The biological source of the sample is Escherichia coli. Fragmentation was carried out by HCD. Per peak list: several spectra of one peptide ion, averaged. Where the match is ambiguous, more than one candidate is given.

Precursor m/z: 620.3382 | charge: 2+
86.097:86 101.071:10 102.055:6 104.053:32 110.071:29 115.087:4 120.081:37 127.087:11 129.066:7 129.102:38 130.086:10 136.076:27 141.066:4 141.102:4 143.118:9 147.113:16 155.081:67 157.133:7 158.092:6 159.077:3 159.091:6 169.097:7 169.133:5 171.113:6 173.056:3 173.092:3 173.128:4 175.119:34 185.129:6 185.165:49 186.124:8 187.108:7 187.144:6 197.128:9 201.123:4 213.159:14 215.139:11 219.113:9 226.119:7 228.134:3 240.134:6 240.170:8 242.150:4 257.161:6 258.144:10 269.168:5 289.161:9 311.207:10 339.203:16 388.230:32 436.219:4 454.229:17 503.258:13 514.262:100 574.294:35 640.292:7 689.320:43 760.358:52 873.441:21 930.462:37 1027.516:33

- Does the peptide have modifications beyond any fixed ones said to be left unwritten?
  Negative.

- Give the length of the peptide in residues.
  It contains 13 residues.

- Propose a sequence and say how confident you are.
  VIPGLADADVGGR
Match confidence: 0.99
Lower-ranked matches: none in contention

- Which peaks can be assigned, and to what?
  Imm-L/I = 86.097, PG-CO internal = 127.087, GL-CO internal = 143.118, PG internal = 155.081, LA-CO internal = 157.133, y1-NH3 = 158.092, GL internal = 171.113, y1 = 175.119, LA internal = 185.129, a2 = 185.165, b2 = 213.159, GLA internal = 242.150, y3 = 289.161, PGLA internal = 339.203, y4 = 388.230, PGLAD internal = 454.229, y5 = 503.258, y11++ = 514.262, y6 = 574.294, y7 = 689.320, y8 = 760.358, y9 = 873.441, y10 = 930.462, y11 = 1027.516

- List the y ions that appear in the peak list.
  y1, y3, y4, y5, y6, y7, y8, y9, y10 and y11.

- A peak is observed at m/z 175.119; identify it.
  Ion: y1. m/z: 175.119. Corresponds to the last residue (R), charge 1+.

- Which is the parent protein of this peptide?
  Transcriptional regulator LsrR (lsrR, P76141), residues 89 to 101.

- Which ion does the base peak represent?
  The identity of the m/z 514.262 peak is y11++: the last 11 residues (PGLADADVGGR), charge 2+.